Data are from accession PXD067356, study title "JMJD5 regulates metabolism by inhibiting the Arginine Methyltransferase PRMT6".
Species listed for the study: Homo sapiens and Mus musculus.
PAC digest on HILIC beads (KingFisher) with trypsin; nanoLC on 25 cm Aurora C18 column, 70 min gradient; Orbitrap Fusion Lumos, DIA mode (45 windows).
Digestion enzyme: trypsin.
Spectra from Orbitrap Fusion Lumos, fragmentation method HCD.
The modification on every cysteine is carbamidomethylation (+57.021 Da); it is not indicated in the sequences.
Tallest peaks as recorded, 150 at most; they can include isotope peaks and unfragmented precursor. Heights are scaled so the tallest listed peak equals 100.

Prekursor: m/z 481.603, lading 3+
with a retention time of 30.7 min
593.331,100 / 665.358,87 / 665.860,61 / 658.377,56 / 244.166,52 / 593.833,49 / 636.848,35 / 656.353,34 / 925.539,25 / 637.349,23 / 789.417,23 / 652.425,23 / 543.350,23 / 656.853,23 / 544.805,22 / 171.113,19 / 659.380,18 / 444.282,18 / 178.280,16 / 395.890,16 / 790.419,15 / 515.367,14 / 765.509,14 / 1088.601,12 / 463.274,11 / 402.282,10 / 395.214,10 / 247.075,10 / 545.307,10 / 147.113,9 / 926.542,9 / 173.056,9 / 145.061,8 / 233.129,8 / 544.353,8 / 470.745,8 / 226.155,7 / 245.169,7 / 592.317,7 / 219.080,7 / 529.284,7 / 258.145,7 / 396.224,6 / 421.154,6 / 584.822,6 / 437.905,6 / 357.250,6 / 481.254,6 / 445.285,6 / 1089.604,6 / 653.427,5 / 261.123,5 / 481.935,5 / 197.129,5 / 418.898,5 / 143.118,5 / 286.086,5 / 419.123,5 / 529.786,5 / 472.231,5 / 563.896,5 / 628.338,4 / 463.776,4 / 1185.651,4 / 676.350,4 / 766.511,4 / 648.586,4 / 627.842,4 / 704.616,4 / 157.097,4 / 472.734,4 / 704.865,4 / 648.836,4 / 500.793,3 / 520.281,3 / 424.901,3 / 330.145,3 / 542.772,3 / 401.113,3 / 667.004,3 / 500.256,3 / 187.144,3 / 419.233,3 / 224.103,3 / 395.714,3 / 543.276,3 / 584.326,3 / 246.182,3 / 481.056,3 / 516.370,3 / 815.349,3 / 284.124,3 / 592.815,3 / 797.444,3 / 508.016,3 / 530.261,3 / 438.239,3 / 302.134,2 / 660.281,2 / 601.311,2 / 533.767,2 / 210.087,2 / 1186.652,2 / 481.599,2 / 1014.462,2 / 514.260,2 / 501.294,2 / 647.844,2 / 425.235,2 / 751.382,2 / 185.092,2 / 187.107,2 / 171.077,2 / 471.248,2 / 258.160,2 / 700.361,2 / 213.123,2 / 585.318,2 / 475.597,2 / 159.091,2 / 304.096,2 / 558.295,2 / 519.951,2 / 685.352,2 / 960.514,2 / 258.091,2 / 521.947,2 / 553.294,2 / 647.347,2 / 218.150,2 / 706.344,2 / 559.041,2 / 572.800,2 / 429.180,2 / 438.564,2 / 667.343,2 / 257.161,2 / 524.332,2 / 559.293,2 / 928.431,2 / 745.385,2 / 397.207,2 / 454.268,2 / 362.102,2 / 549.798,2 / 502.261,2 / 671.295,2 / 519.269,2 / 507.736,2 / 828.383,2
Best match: IGSPYCLHLRVK
How sure: confident
Other candidates: n/a
Elemental formula: C65H107N19O16S; Share of listed intensity explained: 57%; Precursor neutral mass: 1441.787 Da
Peak identities: y9^2 at 593.33, y11^2 at 665.36, y11^2 iso1 at 665.86, y9^2 iso1 at 593.83, y10^2 at 636.85, y11-H2O^2 at 656.35, y7 at 925.54, y10^2 iso1 at 637.35, y5 at 652.43, y11-H2O^2 iso1 at 656.85, y8^2 at 544.81, b2 at 171.11, y9^3 at 395.89, y4 at 515.37, y6 at 765.51, y8 at 1088.60, y7^2 at 463.27, y3 at 402.28, y8^2 iso1 at 545.31, y1 at 147.11, y7 iso1 at 926.54, int. GS at 145.06, int. PY-CO at 233.13, b3 at 258.15, y9^3 iso1 at 396.22, int. PYC at 421.15, y9-NH3^2 at 584.82, y8 iso1 at 1089.60, y5 iso1 at 653.43, int. PY at 261.12, a2 at 143.12, y10-NH3^2 at 628.34, y7^2 iso1 at 463.78, y9 at 1185.65, y6 iso1 at 766.51, y10-H2O^2 at 627.84, int. SP-CO at 157.10, y10^3 at 424.90, y2 at 246.18, y4 iso1 at 516.37, b6-H2O at 660.28, y9 iso1 at 1186.65, parent^3 at 481.60, y10^3 iso1 at 425.24, int. SP at 185.09, y9-NH3^2 iso1 at 585.32, parent-H2O^3 at 475.60, b8 at 928.43, int. PYCLH at 671.30